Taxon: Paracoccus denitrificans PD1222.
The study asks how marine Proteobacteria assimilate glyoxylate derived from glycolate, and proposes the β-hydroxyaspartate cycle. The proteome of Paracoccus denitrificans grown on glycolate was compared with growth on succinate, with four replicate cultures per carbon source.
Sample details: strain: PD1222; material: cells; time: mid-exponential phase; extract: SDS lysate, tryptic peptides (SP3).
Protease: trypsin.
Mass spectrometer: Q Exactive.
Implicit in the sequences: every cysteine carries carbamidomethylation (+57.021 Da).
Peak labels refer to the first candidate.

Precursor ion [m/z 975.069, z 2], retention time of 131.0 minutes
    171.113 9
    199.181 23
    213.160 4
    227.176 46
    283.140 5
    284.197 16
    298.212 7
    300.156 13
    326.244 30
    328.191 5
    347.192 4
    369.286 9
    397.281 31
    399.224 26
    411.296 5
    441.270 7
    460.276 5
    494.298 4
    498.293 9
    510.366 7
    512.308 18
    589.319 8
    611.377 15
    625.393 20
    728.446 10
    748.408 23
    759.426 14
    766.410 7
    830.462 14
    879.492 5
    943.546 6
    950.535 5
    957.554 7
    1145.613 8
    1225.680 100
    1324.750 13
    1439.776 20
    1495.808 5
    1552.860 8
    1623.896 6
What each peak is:
ion	m/z
y12	1225.680
b2	227.176
b4	397.281
b3	326.244
int. VALD	399.224
a2	199.181
y14	1439.776
b6	625.393
int. IVA	284.197
y8	830.462
y7	759.426
int. ALD	300.156
y13	1324.750
int. VA	171.113
a4	369.286
y15	1552.860
y5	589.319
b5	510.366
y16	1623.896
y9	943.546
y4	460.276
int. PNA	283.140
int. IV	213.160
y3	347.192
Top candidate: LIVALDVPNALAGLELAEK (prob. 99%)
PTMs: none
Chemical formula: C89H153N21O27
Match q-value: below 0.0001
Protein: Orotidine 5'-phosphate decarboxylase (pyrF, A1AY33)
Protein's organism: Paracoccus denitrificans
Neutral mass: 1948.123 Da
Order not shown by the fragments: P8-A10, G13-L14, A17-K19